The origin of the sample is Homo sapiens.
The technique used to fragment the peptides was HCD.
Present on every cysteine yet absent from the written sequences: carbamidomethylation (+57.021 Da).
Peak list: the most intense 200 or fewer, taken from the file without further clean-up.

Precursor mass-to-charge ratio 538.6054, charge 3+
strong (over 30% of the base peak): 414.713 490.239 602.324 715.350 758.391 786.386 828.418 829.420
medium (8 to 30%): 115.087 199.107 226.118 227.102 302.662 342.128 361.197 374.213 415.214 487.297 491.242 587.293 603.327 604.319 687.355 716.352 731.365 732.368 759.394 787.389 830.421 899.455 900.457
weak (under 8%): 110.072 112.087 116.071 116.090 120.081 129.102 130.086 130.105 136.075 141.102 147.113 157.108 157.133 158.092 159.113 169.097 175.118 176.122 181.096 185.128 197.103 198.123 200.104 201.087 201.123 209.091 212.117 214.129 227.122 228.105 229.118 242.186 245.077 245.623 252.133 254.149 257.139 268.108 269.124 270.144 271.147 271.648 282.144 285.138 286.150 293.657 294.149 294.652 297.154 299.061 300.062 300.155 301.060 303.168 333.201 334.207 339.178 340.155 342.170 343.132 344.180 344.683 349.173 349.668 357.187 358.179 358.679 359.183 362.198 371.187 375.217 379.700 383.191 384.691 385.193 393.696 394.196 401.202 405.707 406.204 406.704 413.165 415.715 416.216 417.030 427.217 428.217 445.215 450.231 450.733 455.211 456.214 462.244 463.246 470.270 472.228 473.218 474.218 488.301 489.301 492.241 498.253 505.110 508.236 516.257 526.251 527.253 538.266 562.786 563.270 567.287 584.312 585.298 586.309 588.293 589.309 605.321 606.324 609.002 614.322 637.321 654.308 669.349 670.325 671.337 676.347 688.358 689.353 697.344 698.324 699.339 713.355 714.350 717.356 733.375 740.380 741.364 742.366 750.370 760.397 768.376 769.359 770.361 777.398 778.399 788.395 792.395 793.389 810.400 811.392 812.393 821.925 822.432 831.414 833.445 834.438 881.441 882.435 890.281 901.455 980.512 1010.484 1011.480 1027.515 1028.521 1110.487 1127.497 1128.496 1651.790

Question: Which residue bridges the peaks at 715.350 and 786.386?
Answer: Subtraction gives 71.036, which matches the residue mass of alanine (A) (71.037).

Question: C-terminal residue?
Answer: It is arginine (R).

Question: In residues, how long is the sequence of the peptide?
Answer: Length: 14 residues.

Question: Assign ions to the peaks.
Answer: 112.087 (immonium R-17), 120.081 (immonium F), 141.102 (internal AP-28), 157.108 (y1-18), 157.133 (internal LA-28), 158.092 (y1-17), 169.097 (internal AP), 175.118 (y1), 176.122 (y1 M+1), 185.128 (internal LA), 197.103 (b2-17), 198.123 (internal PQ-28), 199.107 (internal EP-28), 200.104 (internal QA), 201.123 (internal DL-28), 209.091 (internal EP-18), 214.129 (b2), 226.118 (internal PQ), 227.102 (internal EP), 227.122 (internal PQ M+1), 228.105 (internal EP M+1), 229.118 (internal DL), 245.077 (internal ED), 245.623 (b4^2+), 286.150 (y2-17), 294.149 (b5^2+), 294.652 (b5^2+ M+1), 297.154 (internal PQA), 300.155 (internal DLA), 333.201 (a3), 334.207 (a3 M+1), 342.128 (internal PED), 343.132 (internal PED M+1), 349.173 (b6-18^2+), 349.668 (b6-17^2+), 357.187 (y3-17), 358.179 (b6^2+), 358.679 (b6^2+ M+1), 359.183 (b6^2+ M+2), 361.197 (b3), 362.198 (b3 M+1), 374.213 (y3), 375.217 (y3 M+1), 384.691 (b7-18^2+), 385.193 (b7-18^2+ M+1), 393.696 (b7^2+), 394.196 (b7^2+ M+1), 405.707 (y7-18^2+), 413.165 (internal APED), 414.713 (y7^2+), 415.214 (y7^2+ M+1), 415.715 (y7^2+ M+2), 416.216 (y7^2+ M+3), 450.231 (y8^2+), 450.733 (y8^2+ M+1), 455.211 (internal PEDL), 456.214 (internal PEDL M+1), 462.244 (a4), 463.246 (a4 M+1), 470.270 (y4-17), 472.228 (b4-18), 473.218 (b4-17), 474.218 (b4-17 M+1), 487.297 (y4), 488.301 (y4 M+1), 489.301 (y4 M+2), 490.239 (b4), 491.242 (b4 M+1), 492.241 (b4 M+2), 526.251 (internal PEDLA), 527.253 (internal PEDLA M+1), 562.786 (y10^2+), 584.312 (y5-18), 585.298 (y5-17), 587.293 (b5), 588.293 (b5 M+1), 602.324 (y5), 603.327 (y5 M+1), 654.308 (internal PEDLAQ), 687.355 (a6), 688.358 (a6 M+1), 697.344 (b6-18), 698.324 (b6-17), 713.355 (y6-18), 715.350 (b6), 716.352 (b6 M+1), 717.356 (b6 M+2), 731.365 (y6), 732.368 (y6 M+1), 733.375 (y6 M+2), 758.391 (a7), 759.394 (a7 M+1), 760.397 (a7 M+2), 768.376 (b7-18), 769.359 (b7-17), 770.361 (b7-17 M+1), 786.386 (b7), 787.389 (b7 M+1), 788.395 (b7 M+2), 810.400 (y7-18), 811.392 (y7-17), 812.393 (y7-17 M+1), 828.418 (y7), 829.420 (y7 M+1), 830.421 (y7 M+2), 881.441 (y8-18), 882.435 (y8-17), 899.455 (y8), 900.457 (y8 M+1), 901.455 (y8 M+2), 1010.484 (y9-17), 1011.480 (y9-17 M+1), 1027.515 (y9), 1028.521 (y9 M+1), 1110.487 (b10-17)

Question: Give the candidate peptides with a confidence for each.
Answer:
#1 RGFEPQAPEDLAQR (99%)

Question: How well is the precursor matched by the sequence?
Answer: Calculated m/z: 538.6059; error: -0.9 ppm.

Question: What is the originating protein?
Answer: DNA-directed RNA polymerase II subunit GRINL1A (POLR2M, P0CAP2), residues 6 to 19.

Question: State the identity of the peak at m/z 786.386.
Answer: The ion b7 gives the peak at m/z 786.386; it corresponds to the first 7 residues (RGFEPQA), charge 1+.